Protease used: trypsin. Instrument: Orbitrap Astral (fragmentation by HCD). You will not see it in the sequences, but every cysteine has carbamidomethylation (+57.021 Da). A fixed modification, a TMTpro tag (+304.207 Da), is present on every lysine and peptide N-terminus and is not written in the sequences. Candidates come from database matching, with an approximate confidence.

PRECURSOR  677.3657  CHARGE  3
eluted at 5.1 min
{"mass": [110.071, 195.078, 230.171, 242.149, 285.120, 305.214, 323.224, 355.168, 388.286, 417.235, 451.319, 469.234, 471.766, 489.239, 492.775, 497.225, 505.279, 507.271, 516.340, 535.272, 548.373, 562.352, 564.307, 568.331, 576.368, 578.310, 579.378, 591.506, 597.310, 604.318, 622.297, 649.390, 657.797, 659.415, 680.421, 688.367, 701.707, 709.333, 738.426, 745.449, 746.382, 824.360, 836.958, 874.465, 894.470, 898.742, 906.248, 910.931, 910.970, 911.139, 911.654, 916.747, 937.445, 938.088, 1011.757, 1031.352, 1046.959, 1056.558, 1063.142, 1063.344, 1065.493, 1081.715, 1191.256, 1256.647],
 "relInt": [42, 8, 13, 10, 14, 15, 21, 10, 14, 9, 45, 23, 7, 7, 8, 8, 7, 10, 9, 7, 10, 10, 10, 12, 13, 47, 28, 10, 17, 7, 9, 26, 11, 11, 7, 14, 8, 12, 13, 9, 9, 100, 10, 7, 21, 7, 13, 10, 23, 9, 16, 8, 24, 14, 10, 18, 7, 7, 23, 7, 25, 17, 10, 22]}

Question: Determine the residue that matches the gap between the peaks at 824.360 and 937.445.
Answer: That is a gap of 113.085, so it matches leucine or isoleucine (L/I) (residue mass 113.084).

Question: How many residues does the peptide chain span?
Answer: It has 13 residues.

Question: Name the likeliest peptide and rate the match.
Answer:
1) SDDSDLQLATTQK (very high)

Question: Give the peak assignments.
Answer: whole tag at 305.214, y1 at 451.319, b2 at 507.271, y2-NH3 at 562.352, y2 at 579.378, b3 at 622.297, y3 at 680.421, b4 at 709.333, b5 at 824.360, b6 at 937.445, b7 at 1065.493

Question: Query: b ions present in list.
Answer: b2, b3, b4, b5, b6 and b7.

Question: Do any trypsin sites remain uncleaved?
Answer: The peptide contains none.

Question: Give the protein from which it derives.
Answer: Importin subunit alpha-7 (KPNA6, O60684), residues 91 to 103.